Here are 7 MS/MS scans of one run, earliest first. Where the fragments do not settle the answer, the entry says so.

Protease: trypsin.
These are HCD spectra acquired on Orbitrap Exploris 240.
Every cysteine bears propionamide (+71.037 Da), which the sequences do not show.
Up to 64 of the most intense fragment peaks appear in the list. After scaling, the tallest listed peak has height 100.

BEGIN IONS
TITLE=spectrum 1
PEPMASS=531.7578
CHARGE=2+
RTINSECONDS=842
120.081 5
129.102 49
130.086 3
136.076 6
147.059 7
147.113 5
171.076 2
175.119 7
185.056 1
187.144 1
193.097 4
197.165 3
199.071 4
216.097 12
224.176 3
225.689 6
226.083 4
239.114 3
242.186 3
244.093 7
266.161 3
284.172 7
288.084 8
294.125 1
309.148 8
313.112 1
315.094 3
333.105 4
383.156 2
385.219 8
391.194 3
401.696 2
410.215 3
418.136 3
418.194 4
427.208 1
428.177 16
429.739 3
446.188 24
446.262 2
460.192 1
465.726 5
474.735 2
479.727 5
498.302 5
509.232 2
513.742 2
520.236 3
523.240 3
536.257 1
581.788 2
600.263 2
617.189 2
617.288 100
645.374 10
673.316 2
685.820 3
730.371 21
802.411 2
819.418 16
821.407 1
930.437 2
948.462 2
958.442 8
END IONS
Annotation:
120.081,imm. F
129.102,y1-H2O+
130.086,y1-NH3+
147.113,y1+
216.097,a2+
226.083,b2-H2O+
244.093,b2+
266.161,y2-H2O+
284.172,y2+
385.219,y3+
401.696,y6-NH3++
410.215,y6++
418.136,b3+
465.726,y7-H2O++
474.735,y7++
498.302,y4+
523.240,p-NH3++
536.257,int(CFLT)
645.374,y5+
819.418,y6+
948.462,y7+
Possible identities:
#1 NECFLTHK, probability 99%
Mods: only the fixed ones
Matched intensity: 35%
Backbone bonds with an ion: 7 of 7
Precursor neutral mass: 1061.501 Da
Residues whose order the peaks leave open: none

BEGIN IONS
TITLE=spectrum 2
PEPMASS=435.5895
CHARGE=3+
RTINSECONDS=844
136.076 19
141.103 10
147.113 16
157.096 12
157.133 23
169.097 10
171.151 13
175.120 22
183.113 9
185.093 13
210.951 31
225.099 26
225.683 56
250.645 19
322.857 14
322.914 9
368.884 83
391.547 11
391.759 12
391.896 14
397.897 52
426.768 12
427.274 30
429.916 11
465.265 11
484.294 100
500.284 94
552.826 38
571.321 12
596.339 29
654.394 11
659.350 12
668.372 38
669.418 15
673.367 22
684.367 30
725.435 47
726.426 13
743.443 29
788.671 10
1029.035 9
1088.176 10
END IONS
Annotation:
175.120,y1+
183.113,b2-H2O+
368.884,y10+++
391.759,y7++
397.897,y11+++
427.274,y8++
429.916,p-NH3+++
484.294,y9++
552.826,y10++
596.339,y11++
669.418,y6+
Possible identities:
#1 LSHNAIAGLRPR, probability 99%
Mods: none
Matched intensity: 38%
Backbone bonds with an ion: 7 of 11
Precursor neutral mass: 1303.747 Da
Residues whose order the peaks leave open: A7-P11

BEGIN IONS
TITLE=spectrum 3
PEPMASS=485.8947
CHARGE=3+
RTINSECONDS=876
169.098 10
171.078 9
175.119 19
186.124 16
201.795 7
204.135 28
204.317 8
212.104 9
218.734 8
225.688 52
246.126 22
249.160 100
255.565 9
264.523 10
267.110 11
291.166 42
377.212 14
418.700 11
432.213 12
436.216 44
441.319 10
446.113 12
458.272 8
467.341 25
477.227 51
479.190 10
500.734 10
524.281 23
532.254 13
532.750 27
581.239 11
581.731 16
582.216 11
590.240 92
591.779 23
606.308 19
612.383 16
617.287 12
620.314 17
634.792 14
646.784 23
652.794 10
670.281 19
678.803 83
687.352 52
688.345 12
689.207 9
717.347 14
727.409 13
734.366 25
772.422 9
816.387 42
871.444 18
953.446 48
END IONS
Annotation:
175.119,y1+
246.126,a2+
377.212,y3+
477.227,y7++
524.281,y4+
532.254,y8-H2O++
591.779,y9++
678.803,y10++
816.387,y6+
953.446,y7+
Possible identities:
#1 VCTQHEYFTTR, probability 99%
Mods: only the fixed ones
Matched intensity: 27%
Backbone bonds with an ion: 7 of 10
Precursor neutral mass: 1454.662 Da
Residues whose order the peaks leave open: T3-Q4, E6-Y7

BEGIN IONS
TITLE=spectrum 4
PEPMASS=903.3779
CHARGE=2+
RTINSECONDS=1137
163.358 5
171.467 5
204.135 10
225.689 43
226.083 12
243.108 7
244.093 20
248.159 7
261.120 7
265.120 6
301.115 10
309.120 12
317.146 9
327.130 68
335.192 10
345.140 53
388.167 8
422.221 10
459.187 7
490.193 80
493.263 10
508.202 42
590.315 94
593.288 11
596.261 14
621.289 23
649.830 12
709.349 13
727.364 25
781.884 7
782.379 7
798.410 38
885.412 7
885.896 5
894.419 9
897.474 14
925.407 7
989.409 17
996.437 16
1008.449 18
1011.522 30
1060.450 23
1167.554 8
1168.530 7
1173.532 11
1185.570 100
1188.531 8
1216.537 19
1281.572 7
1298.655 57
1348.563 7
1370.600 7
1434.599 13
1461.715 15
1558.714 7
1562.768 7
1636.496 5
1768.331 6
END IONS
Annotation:
204.135,y2+
226.083,b3-H2O+
244.093,b3+
459.187,b5+
925.407,y8-CH4SO+
989.409,y8+
1060.450,y9+
1173.532,y10+
1434.599,y12+
Possible identities:
#1 ADGQSCLASMM[+15.9949]YQEGK, probability 55%
#2 ADGQSCLASM[+15.9949]MYQEGK, probability 35%
The site of the modification is ambiguous.
Precursor neutral mass: 1804.741 Da

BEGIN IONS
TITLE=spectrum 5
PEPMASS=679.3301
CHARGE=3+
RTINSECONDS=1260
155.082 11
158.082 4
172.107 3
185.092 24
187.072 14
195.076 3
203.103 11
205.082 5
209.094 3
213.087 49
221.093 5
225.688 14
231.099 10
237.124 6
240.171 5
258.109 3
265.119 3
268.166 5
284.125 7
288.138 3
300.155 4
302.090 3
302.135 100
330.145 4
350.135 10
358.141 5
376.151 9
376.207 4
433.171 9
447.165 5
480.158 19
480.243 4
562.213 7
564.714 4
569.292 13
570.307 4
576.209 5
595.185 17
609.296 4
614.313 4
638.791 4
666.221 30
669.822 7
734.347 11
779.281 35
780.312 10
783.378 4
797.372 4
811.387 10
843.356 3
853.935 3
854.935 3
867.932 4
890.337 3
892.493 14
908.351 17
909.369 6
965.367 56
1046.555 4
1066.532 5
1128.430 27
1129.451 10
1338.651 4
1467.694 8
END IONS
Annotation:
187.072,y2-H2O+
205.082,y2+
268.166,int(PGL)
284.125,y3-H2O+
302.135,y3+
447.165,int(CSGQ)
480.243,int(PGLPD)
569.292,y6+
609.296,b5+
669.822,b12++
734.347,b13++
811.387,b15++
867.932,b16++
892.493,b8+
1066.532,b9+
1338.651,b12+
1467.694,b13+
Possible identities:
#1 HKEDVAVICSGQEPGLPDA, probability 90%
Mods: only the fixed ones
Matched intensity: 31%
Backbone bonds with an ion: 8 of 18
Precursor neutral mass: 2034.968 Da
Residues whose order the peaks leave open: H1-V5, A6-I8, S10-Q12, P14-G15, D18-A19

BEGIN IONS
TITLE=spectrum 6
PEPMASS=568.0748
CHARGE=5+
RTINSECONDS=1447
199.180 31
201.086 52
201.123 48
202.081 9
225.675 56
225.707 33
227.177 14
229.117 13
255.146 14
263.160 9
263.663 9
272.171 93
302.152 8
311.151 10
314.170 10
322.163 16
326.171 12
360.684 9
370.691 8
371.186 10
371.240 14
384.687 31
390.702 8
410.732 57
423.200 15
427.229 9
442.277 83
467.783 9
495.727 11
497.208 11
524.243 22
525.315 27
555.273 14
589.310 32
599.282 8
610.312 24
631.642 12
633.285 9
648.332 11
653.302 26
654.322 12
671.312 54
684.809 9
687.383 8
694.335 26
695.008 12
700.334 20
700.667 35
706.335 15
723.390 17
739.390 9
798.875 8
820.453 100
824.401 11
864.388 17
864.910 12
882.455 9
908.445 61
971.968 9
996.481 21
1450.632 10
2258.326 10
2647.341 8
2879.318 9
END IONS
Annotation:
255.146,y2-NH3+
272.171,y2+
326.171,int(PLD)
360.684,y6++
371.240,y3+
384.687,b7++
423.200,b4+
442.277,y4+
524.243,b5+
525.315,y5-CH4SO+
555.273,p-CH4SO^5
589.310,y5+
653.302,b6-H2O+
671.312,b6+
706.335,b20+++
864.388,y16++
971.968,b18++
996.481,b9+
Possible identities:
#1 GDIHTFPLDLSNSAHHSLSSMM[+15.9949]AVPR, probability 85%
Mods: oxidation on M22
Matched intensity: 36%
Backbone bonds with an ion: 12 of 25
Precursor neutral mass: 2835.338 Da
Residues whose order the peaks leave open: G1-H4, L8-D9, S11-L18, P25-R26

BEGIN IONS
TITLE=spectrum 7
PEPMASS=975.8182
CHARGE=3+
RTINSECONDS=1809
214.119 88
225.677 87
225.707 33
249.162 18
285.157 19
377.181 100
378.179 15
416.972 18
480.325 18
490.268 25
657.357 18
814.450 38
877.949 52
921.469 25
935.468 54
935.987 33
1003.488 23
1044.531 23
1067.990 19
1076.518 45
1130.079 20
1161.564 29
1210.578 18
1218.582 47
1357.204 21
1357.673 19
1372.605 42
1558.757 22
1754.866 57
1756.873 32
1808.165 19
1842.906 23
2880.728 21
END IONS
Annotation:
214.119,b2+
285.157,int(ING)
377.181,b3+
490.268,b4+
657.357,y5+
877.949,y15++
921.469,y16++
1067.990,y18-NH3++
1076.518,y18++
1161.564,y20++
1218.582,y21++
1357.673,y11+
1558.757,y13+
1754.866,y15+
Possible identities:
#1 NVYINGIM[+15.9949]YSPVSNTNEKDIYSFLK, probability 90%
Mods: oxidation on M8
Matched intensity: 50%
Backbone bonds with an ion: 10 of 24
Precursor neutral mass: 2924.433 Da
Residues whose order the peaks leave open: N1-V2, G6-I7, M8-Y9, P11-V12, S13-N14, T15-I20, Y21-K25